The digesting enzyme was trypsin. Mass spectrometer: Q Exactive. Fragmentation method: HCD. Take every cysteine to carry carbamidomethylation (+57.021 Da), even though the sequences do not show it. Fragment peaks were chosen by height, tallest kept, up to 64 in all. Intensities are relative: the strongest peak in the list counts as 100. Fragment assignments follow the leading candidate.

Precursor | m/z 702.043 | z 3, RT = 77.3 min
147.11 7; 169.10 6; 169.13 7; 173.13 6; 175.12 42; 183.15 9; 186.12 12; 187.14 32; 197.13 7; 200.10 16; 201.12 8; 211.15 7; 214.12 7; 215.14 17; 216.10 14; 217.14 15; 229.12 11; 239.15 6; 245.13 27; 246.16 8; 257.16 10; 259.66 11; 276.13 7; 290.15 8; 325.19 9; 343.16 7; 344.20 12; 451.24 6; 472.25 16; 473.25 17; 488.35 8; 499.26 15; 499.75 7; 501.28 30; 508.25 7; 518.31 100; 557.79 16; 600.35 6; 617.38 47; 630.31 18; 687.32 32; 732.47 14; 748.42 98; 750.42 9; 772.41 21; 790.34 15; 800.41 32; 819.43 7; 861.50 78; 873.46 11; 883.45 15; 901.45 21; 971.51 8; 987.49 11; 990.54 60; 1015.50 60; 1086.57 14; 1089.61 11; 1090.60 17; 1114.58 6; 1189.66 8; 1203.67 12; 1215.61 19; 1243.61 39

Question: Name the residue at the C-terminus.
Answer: R, that is, arginine.

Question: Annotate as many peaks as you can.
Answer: 169.13 [internal VP-CO] | 175.12 [y1] | 186.12 [internal NV-CO] | 187.14 [internal LT-CO] | 197.13 [internal VP] | 201.12 [internal VE-CO] | 214.12 [internal NV] | 215.14 [internal LT] | 216.10 [internal TN] | 217.14 [internal IM-CO] | 229.12 [internal VE] | 239.15 [b2-NH3] | 245.13 [internal IM] | 257.16 [y2-NH3] | 259.66 [y4(2+)] | 343.16 [internal NVE] | 344.20 [internal VPF] | 451.24 [b8(2+)] | 499.26 [b4] | 501.28 [y4-NH3] | 508.25 [b9(2+)] | 518.31 [y4] | 557.79 [b10(2+)] | 600.35 [y5-NH3] | 617.38 [y5] | 630.31 [b5] | 687.32 [b6] | 748.42 [y6] | 772.41 [a7] | 800.41 [b7] | 861.50 [y7] | 873.46 [a8] | 883.45 [b8-H2O] | 901.45 [b8] | 990.54 [y8] | 1015.50 [b9] | 1086.57 [a10] | 1089.61 [y9] | 1114.58 [b10] | 1203.67 [y10] | 1243.61 [b11]

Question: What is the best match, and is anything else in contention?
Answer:
1. VRNEMGLTNVEIMVPFVR: 0.99